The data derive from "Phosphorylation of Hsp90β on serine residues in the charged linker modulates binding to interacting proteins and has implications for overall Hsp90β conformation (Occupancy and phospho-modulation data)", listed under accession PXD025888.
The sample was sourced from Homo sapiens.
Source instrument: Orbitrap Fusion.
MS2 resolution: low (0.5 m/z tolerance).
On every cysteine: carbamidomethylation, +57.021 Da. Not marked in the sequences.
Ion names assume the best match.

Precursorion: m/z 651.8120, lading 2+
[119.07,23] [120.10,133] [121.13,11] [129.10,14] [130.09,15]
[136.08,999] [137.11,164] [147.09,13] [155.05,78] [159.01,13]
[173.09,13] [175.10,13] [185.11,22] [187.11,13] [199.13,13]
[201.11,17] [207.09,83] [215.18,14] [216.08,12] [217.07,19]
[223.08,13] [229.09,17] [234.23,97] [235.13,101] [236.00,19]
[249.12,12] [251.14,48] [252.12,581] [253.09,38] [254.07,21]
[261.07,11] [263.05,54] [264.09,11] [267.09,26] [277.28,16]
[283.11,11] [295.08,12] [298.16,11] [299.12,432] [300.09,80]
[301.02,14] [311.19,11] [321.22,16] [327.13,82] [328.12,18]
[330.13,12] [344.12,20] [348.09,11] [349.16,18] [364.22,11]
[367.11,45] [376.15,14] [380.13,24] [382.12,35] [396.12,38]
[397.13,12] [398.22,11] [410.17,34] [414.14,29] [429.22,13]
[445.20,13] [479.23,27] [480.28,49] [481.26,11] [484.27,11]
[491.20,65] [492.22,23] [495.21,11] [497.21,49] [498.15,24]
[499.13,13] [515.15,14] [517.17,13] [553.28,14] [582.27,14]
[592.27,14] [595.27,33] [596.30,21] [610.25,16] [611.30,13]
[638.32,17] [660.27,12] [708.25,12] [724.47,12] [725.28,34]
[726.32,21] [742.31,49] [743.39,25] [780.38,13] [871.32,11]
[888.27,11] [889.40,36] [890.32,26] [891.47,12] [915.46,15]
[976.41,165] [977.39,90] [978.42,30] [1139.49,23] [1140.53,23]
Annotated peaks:
ion	m/z
y1 +K[+8.0142]	155.05
y2 +P	252.12
y3 +D	367.11
y4 +L	480.28
y5 +D	595.27
y6 +F	742.31
y7 +F	889.40
y8 +S	976.41
y9 +Y	1139.49
b2 +YY	327.13
b3 +S	414.14
y2-H2O	234.23
y2-NH3	235.13
y6-NH3	725.28
b3-H2O	396.12
a2	299.12
imm(F)	120.10
b3-H2O isotope	397.13
y4 isotope	481.26
y6-NH3 isotope	726.32
y6 isotope	743.39
y7 isotope	890.32
y8 isotope	977.39
Sequences that fit: {"YYSFFDLDPK[+8.0142]": 0.99}
PTMs: a heavy SILAC label on K10
Monoisotopic mass: 1301.6060 Da
Explained intensity: 45%
Bonds covered: 9 of 9
Precursor neutral mass: 1301.609 Da